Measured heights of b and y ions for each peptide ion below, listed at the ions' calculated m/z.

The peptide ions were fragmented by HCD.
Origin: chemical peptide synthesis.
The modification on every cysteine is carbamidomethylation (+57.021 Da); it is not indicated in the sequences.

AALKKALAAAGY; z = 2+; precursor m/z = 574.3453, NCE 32
143.081, 45 b_2
182.081, 89 y_1
239.103, 100 y_2
256.166, 16 b_3
310.140, 21 y_3
348.742, 8 b_7++
381.177, 5 y_4
384.261, 24 b_4
419.779, 12 b_9++
446.766, 2 y_9++
452.214, 4 y_5
455.298, 24 b_10++
483.808, 5 b_11++
503.308, 8 y_10++
512.355, 21 b_5
538.827, 5 y_11++
583.393, 38 b_6
696.477, 43 b_7
764.430, 13 y_8
767.514, 55 b_8
838.551, 39 b_9
892.525, 15 y_9
909.588, 19 b_10
966.609, 12 b_11
1005.609, 6 y_10

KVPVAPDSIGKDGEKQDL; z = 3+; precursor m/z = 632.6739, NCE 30
132.102, 2 y_1
228.171, 22 b_2
247.129, 2 y_2
375.187, 4 y_3
466.738, 1 y_8++
495.249, 3 y_9++
495.329, 2 b_5
503.282, 6 y_4
595.307, 6 y_11++
632.325, 4 y_5
632.848, 1 b_13++
652.820, 2 y_12++
689.346, 7 y_6
701.346, 40 y_13++
707.409, 2 b_7
736.865, 55 y_14++
761.417, 2 b_15++
786.399, 13 y_15++
794.441, 2 b_8
804.373, 6 y_7
834.926, 100 y_16++
884.460, 6 y_17++
907.525, 1 b_9
932.468, 3 y_8
989.490, 12 y_9
1102.574, 2 y_10
1189.606, 3 y_11
1304.633, 1 y_12
1401.686, 7 y_13
1472.723, 1 y_14

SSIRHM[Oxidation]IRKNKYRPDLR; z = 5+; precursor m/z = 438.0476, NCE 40
175.071, 4 b_2
175.119, 24 y_1
250.645, 2 y_4++
288.203, 100 y_2
291.161, 1 b_5++
328.696, 1 y_5++
397.232, 1 y_9+++
403.230, 3 y_3
410.227, 4 y_6++
444.257, 3 b_4
449.265, 2 y_10+++
474.275, 3 y_7++
486.960, 3 y_11+++
500.283, 13 y_4
510.949, 2 b_12+++
531.296, 3 y_8++
563.319, 1 b_9++
581.315, 2 b_5
595.334, 6 b_14+++
595.344, 6 y_9++
656.384, 2 y_5
765.920, 3 b_12++